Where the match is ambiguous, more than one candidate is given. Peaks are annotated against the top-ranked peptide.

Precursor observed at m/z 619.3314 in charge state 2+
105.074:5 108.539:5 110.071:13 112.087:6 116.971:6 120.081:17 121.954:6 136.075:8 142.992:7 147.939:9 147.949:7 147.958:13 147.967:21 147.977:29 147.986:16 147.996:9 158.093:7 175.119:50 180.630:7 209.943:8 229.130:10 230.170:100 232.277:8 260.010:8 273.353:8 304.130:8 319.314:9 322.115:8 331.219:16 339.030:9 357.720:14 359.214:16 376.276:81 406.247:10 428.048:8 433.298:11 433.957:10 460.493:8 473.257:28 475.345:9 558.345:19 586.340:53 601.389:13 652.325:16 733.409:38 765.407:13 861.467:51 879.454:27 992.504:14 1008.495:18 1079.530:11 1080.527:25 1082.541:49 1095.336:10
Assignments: 175.119 y1 +R, 652.325 y5, 765.407 y6 +I, 879.454 y7 +N, 359.214 b1 +(+229.16)-E, 473.257 b2 +N, 586.340 b3 +I, 733.409 b4 +F, 861.467 b5 +Q, 992.504 b6 +M, 158.093 y1-NH3, 229.130 y2-NH3, 331.219 a1, 558.345 a3, 112.087 imm. R-NH3, 120.081 imm. F, 230.170 intact tag
Suggested sequence: (+229.16)-ENIFQMAR (99%)
Modifications: a TMT 6/10/11-plex tag on the N-terminus; Neutral mass: 1236.648 Da; Stretches of unproven order: none

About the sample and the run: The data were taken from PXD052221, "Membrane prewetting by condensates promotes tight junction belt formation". The sample was taken from Canis lupus familiaris. Conditions of this sample: strain: MDCK-II. Digestion protease: trypsin. Run on Orbitrap Fusion Lumos.